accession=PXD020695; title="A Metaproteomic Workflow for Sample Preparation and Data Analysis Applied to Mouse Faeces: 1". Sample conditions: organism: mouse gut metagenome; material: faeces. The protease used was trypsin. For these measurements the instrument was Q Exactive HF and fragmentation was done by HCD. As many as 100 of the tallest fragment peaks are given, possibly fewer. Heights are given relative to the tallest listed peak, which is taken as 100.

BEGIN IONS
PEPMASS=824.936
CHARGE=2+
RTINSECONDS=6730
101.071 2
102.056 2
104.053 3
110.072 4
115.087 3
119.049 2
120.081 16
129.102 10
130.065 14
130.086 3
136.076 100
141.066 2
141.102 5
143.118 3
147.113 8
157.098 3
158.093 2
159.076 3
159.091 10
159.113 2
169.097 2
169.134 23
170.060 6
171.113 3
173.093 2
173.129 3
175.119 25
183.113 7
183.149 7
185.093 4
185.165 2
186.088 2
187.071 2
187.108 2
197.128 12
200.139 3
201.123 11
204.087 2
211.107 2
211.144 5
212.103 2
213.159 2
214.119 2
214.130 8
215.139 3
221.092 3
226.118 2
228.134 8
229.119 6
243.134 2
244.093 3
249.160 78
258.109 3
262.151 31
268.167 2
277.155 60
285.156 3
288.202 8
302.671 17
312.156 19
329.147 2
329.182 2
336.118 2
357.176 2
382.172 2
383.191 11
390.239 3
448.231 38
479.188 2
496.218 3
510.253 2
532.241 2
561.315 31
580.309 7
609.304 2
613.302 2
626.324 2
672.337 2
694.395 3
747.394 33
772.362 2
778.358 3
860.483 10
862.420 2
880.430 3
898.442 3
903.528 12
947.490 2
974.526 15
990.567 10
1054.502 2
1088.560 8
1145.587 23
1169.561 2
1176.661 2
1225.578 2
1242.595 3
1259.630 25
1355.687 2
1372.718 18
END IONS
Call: LYLNGNNLWLWSR, confident, 99%
Modifications: none | Theoretical neutral mass: 1647.8522 Da | Matched intensity: 60% | Cleavages seen: 10 of 12 | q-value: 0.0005 | Residues whose order the peaks leave open: L1-Y2, G5-N6
Annotation: 136.08 imm Y, 158.09 y1-NH3, 159.09 imm W, 175.12 y1, 200.14 LN-CO internal, 228.13 LN internal, 249.16 a2, 262.15 y2, 277.16 b2, 285.16 LNG internal, 390.24 b3, 448.23 y3, 561.32 y4, 747.39 y5, 772.36 b7-NH3, 860.48 y6, 974.53 y7, 1088.56 b9, 1145.59 y9, 1242.60 y10-NH3, 1259.63 y10, 1355.69 y11-NH3, 1372.72 y11